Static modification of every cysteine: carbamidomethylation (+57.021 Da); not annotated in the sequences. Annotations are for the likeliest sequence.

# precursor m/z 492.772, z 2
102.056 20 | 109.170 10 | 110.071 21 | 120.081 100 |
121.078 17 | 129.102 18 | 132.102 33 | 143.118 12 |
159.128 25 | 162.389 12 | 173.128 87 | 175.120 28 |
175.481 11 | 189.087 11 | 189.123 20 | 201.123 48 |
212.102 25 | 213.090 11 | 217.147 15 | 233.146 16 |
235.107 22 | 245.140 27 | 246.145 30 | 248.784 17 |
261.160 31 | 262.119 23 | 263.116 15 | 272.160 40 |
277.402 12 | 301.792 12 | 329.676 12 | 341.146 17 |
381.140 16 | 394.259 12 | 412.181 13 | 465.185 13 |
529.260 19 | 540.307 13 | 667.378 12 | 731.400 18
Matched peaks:
y1	132.102
y2	189.123
y5	529.260
b2	201.123
b3	272.160
b7	667.378
a2	173.128
internal-PNE	341.146
internal-APNE	412.181
imm E	102.056
First choice: TVAIAPNEGL (prob. 0.99)
Modified residues: none; Elemental formula: C43H73N11O15; Intensity explained: 34%; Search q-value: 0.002; Protein match: Ribosomal eL28/Mak16 domain-containing protein (LOC112294478, A0A2K1J3W5); Species: Physcomitrium patens; Order taken from the database: T1-V2, I4-A5, P6-N7

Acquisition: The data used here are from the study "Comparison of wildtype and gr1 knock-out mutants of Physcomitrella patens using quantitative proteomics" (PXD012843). The sample derives from Physcomitrium patens. Experimental condition: material: protonema; treatment: high light; time: 1 h; mixed genotypes: wild type background (plastid roGFP2 sensor line) and gr1 knockout. Digestion was done with trypsin. Mass spectrometer: Q Exactive. Fragmentation method: HCD.